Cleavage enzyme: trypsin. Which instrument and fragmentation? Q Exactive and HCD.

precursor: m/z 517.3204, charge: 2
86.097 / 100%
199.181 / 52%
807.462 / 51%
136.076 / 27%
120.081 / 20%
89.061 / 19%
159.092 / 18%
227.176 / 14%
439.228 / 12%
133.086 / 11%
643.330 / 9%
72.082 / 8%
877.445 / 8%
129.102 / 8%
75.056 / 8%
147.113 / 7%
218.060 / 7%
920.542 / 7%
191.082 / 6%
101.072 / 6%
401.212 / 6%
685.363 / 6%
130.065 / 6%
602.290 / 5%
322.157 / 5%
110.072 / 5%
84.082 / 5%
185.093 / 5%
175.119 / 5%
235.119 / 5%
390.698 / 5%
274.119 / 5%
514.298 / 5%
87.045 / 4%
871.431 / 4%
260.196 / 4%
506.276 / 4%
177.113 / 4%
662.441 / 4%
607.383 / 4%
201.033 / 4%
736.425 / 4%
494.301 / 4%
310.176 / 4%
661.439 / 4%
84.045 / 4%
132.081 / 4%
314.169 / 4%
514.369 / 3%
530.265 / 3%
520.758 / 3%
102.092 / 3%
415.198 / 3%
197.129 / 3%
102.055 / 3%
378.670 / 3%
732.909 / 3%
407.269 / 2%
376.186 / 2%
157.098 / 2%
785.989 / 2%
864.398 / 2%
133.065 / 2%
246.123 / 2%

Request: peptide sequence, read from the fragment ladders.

The uncharged mass of the precursor at m/z 517.3204 (2+) is 1032.626 Da.

y series, C-terminal residue first, counted from water plus a proton (19.018):
y1 147.113: +128.095 = K
y2 260.196: +113.083 = L/I
y3 407.269: +147.073 = F
y4 494.301: +87.032 = S
y5 607.383: +113.082 = L/I
y6 736.425: +129.042 = E
y7 807.462: +71.037 = A
y8 920.542: +113.080 = L/I
Whole peptide (MH+) minus the last y ion: 113.09 = L/I

Match = IIAELSFLK, mass (calc.) = 1032.622 Da. These steps cannot tell L from I.

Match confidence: 99%
Fragment ions:
| m/z | ion |
|---|---|
| 147.113 | y1 |
| 260.196 | y2 |
| 407.269 | y3 |
| 494.301 | y4 |
| 607.383 | y5 |
| 736.425 | y6 |
| 807.462 | y7 |
| 920.542 | y8 |
| 227.176 | b2 |
| 129.102 | y1-H2O |
| 199.181 | a2 |
| 314.169 | internal IAE |
| 84.045 | E-H2O immonium |
| 84.082 | K-NH3 immonium |
| 86.097 | L/I immonium |
| 102.055 | E immonium |
| 120.081 | F immonium |